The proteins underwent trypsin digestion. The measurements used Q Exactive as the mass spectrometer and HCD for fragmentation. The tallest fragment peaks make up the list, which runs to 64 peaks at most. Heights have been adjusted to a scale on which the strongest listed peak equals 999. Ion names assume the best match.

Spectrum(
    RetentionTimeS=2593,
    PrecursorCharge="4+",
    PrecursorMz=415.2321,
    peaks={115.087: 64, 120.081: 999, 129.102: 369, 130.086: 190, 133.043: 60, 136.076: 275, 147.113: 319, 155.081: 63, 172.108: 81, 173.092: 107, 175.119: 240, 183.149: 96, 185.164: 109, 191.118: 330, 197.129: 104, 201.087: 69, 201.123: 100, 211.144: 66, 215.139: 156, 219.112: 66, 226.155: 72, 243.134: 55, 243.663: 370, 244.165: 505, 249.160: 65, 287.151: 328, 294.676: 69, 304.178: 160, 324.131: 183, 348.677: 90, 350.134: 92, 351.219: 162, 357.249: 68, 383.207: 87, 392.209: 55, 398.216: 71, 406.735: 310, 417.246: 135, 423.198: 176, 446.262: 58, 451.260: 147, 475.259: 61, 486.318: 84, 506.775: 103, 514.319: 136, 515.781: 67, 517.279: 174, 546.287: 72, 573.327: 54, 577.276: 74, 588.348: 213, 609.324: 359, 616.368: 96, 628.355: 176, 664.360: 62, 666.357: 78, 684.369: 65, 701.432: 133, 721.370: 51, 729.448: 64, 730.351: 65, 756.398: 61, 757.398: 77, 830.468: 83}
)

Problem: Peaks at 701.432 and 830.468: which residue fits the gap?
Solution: A residue mass of 129.043, that of glutamate (E), matches the observed gap of 129.036.

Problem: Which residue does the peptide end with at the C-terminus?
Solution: The residue is lysine (K).

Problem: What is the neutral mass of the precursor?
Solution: Evaluating 4 × (m/z − 1.00728) gives 1656.899 Da.

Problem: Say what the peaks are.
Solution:
mz,ion
120.081,imm(F)
129.102,y1-H2O
130.086,y1-NH3
147.113,y1
287.151,b2-NH3
294.676,y5^2
304.178,b2
351.219,y6^2
406.735,y7-H2O^2
451.260,y8^2
475.259,y4
486.318,a4
506.775,y9-H2O^2
514.319,b4
515.781,y9^2
588.348,y5
628.355,b5
701.432,y6
756.398,b13^2
757.398,b6
830.468,y7

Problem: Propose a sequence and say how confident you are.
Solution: FRPLNEAEILRGDK (prob. 99%)

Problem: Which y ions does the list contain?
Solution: y1, y4, y5, y6, y7, y8 and y9.